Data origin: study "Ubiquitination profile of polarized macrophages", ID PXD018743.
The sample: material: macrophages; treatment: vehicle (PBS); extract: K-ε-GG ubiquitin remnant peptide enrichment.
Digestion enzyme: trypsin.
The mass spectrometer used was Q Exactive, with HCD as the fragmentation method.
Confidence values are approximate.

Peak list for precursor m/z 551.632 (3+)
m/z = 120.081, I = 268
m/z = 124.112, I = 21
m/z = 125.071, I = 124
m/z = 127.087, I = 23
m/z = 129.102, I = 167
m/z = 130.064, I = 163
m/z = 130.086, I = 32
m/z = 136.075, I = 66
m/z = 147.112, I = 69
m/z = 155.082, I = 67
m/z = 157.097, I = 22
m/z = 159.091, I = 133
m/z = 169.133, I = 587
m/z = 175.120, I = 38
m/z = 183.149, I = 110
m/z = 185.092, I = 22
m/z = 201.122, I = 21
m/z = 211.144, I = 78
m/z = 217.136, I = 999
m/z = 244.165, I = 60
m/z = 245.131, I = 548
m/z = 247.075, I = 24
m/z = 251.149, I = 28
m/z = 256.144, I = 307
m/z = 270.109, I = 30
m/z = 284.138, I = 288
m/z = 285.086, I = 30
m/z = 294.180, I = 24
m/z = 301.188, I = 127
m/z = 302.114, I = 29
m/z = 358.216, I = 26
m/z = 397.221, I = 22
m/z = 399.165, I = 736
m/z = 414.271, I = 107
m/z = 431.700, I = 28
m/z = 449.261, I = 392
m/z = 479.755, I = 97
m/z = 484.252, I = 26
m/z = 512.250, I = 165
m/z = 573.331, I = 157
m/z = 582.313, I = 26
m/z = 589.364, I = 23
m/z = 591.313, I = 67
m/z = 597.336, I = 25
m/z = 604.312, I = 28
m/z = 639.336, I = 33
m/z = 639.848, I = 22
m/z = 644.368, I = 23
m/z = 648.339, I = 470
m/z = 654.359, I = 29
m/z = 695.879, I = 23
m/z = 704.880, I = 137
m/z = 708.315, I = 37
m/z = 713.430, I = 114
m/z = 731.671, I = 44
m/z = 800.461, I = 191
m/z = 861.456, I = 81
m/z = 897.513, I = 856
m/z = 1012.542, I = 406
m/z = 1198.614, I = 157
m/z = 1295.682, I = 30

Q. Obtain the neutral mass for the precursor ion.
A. Neutral mass: 1651.874 Da; formula: (m/z − 1.00728) × 3.

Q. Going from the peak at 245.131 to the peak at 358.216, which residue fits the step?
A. A gap of 113.085 fits leucine or isoleucine (L/I), residue mass 113.084.

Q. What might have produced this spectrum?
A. IMLPWDPSGK(+114.04)IGPK
How sure: 0.99

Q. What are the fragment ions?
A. [(127.09, "internal-GP-CO"), (129.10, "y1-H2O"), (130.09, "y1-NH3"), (147.11, "y1"), (155.08, "internal-GP"), (157.10, "internal-PS-CO"), (159.09, "imm(W)"), (183.15, "internal-LP-CO"), (185.09, "internal-PS"), (211.14, "internal-LP"), (217.14, "a2"), (244.17, "y2"), (245.13, "b2"), (256.14, "internal-PW-CO"), (284.14, "internal-PW"), (301.19, "y3"), (302.11, "internal-WD"), (358.22, "b3"), (397.22, "internal-LPW"), (399.17, "internal-PWD"), (414.27, "y4"), (449.26, "y8(2+)"), (484.25, "internal-PSGK(+114.04)"), (512.25, "internal-LPWD"), (597.34, "internal-PSGK(+114.04)I"), (639.34, "y11-H2O(2+)"), (648.34, "y11(2+)"), (654.36, "internal-PSGK(+114.04)IG"), (695.88, "y12-H2O(2+)"), (704.88, "y12(2+)"), (713.43, "y6"), (800.46, "y7"), (897.51, "y8"), (1012.54, "y9"), (1198.61, "y10"), (1295.68, "y11")]

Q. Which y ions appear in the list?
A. y1, y2, y3, y4, y6, y7, y8, y9, y10, y11 and y12.

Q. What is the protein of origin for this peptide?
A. Small ribosomal subunit protein uS3 (Rps3, P62908), residues 188 to 201.